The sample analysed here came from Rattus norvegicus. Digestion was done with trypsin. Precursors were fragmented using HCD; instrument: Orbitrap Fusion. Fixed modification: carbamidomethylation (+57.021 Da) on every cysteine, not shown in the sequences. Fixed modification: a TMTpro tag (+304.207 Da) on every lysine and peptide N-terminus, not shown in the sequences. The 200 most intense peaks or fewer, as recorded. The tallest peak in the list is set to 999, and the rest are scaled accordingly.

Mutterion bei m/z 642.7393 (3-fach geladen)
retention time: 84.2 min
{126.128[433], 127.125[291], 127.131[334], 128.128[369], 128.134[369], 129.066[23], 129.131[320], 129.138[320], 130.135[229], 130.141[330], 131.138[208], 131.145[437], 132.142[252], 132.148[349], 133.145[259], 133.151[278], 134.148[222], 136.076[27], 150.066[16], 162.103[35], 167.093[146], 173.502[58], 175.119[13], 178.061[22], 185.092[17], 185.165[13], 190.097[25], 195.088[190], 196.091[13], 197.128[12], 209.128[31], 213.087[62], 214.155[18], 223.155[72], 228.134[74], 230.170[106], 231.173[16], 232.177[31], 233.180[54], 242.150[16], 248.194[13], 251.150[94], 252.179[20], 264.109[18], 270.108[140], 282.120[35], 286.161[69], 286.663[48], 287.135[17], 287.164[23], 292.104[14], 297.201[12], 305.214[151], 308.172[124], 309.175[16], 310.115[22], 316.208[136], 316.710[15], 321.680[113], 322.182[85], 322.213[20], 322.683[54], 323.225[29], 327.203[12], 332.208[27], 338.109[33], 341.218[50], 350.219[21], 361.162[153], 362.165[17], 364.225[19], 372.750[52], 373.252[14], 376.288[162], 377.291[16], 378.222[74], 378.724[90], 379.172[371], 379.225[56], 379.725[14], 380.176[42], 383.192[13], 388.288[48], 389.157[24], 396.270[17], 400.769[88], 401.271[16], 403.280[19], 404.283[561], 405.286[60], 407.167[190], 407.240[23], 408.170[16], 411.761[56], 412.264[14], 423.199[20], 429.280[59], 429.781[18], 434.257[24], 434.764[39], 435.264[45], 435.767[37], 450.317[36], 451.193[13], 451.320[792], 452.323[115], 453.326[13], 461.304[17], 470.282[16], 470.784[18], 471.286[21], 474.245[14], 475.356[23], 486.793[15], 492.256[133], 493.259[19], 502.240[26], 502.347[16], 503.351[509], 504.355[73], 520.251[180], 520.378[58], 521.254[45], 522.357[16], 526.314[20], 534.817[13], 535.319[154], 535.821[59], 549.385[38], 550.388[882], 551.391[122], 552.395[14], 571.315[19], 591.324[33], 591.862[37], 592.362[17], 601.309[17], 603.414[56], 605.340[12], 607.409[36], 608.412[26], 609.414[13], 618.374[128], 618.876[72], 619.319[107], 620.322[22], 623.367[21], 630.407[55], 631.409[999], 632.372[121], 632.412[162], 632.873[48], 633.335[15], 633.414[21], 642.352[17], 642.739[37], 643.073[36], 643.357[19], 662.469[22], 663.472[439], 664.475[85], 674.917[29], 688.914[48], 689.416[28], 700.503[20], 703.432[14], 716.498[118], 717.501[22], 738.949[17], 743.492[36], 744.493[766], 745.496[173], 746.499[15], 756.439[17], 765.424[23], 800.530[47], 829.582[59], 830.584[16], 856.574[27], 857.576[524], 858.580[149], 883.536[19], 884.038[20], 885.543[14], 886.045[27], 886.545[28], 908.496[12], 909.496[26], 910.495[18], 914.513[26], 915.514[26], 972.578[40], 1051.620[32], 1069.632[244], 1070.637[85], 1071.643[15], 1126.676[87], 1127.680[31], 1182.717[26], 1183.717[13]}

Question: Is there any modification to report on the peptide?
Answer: Modifications to report: none.

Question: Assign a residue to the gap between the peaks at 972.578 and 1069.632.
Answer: Observed difference: 97.054. Matching residue: proline (P). Residue mass: 97.053.

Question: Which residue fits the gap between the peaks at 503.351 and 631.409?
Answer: Gap of 128.058 observed, consistent with residue mass 128.059 for glutamine (Q).

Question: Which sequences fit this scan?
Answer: VVQLLPDGHLVK - 99%

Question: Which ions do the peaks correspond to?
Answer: 126.128: reporter ion; 127.125: reporter ion; 127.131: reporter ion; 128.128: reporter ion; 128.134: reporter ion; 129.131: reporter ion; 129.138: reporter ion; 130.135: reporter ion; 130.141: reporter ion; 131.138: reporter ion; 131.145: reporter ion; 132.142: reporter ion; 132.148: reporter ion; 133.145: reporter ion; 133.151: reporter ion; 134.148: reporter ion; 167.093: int. GH-CO; 185.092: int. PD-CO; 195.088: int. GH; 196.091: int. GH 13C; 213.087: int. PD; 214.155: int. QL-CO; 223.155: int. HL-CO; 228.134: int. VQ; 242.150: int. QL; 251.150: int. HL; 270.108: int. PDG; 305.214: whole tag; 308.172: int. GHL; 309.175: int. GHL 13C; 310.115: int. DGH; 341.218: int. VQL; 350.219: int. HLV; 376.288: a1; 377.291: a1 13C; 383.192: int. LPDG; 400.769: y4^2; 401.271: y4^2 13C; 404.283: b1; 405.286: b1 13C; 407.167: int. PDGH; 407.240: int. GHLV; 408.170: int. PDGH 13C; 423.199: int. DGHL; 429.280: y5^2; 429.781: y5^2 13C; 451.320: y1; 452.323: y1 13C; 453.326: y1 13C2; 475.356: a2; 486.793: y6^2; 503.351: b2; 504.355: b2 13C; 520.251: int. PDGHL; 521.254: int. PDGHL 13C; 526.314: y7-H2O^2; 535.319: y7^2; 535.821: y7^2 13C; 550.388: y2; 551.391: y2 13C; 552.395: y2 13C2; 591.862: y8^2; 592.362: y8^2 13C; 603.414: a3; 619.319: int. PDGHLV; 620.322: int. PDGHLV 13C; 623.367: b9-H2O^2; 631.409: b3; 632.372: b9^2; 632.412: b3 13C; 632.873: b9^2 13C; 633.414: b3 13C2; 642.739: precursor^3; 643.073: precursor^3 13C; 663.472: y3; 664.475: y3 13C; 688.914: b10^2; 689.416: b10^2 13C; 703.432: y10-H2O^2; 716.498: a4; 717.501: a4 13C; 744.493: b4; 745.496: b4 13C; 746.499: b4 13C2; 800.530: y4; 829.582: a5; 830.584: a5 13C; 857.576: b5; 858.580: b5 13C; 972.578: y6; 1051.620: y7-H2O; 1069.632: y7; 1070.637: y7 13C; 1071.643: y7 13C2; 1126.676: b8; 1127.680: b8 13C; 1182.717: y8; 1183.717: y8 13C